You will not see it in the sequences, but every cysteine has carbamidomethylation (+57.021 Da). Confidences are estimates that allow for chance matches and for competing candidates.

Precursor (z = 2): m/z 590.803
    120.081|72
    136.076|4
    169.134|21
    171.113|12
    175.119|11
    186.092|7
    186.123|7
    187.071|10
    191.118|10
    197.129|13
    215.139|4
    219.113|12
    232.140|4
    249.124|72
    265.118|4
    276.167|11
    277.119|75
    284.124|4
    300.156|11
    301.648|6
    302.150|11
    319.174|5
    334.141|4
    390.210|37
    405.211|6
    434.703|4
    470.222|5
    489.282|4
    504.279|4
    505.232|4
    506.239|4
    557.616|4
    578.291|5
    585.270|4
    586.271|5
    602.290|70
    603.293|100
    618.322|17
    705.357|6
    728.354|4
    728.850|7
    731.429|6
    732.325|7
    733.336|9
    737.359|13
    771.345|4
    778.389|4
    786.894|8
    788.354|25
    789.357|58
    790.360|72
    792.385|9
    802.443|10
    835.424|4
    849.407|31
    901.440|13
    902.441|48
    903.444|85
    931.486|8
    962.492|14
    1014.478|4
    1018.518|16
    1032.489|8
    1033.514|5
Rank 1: FALGSDTGGSIR [0.95]
PTMs: none
Formula: C50H81N15O18
Backbone bonds with an ion: 6 of 11
Neutral mass: 1179.591 Da
Annotated peaks: 175.119 y1 | 489.282 y5 | 705.357 y7 | 792.385 y8 | 849.407 y9 | 962.492 y10 | 219.113 b2 | 788.354 b9-H2O | 191.118 a2 | 120.081 immonium F

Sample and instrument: This sample is of Moorella thermoacetica ATCC 39073 origin. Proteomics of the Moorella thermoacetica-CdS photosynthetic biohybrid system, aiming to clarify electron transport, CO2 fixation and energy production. Sample conditions: strain: ATCC 39073. The digest was prepared with trypsin. Acquisition: HCD on Orbitrap Fusion Lumos.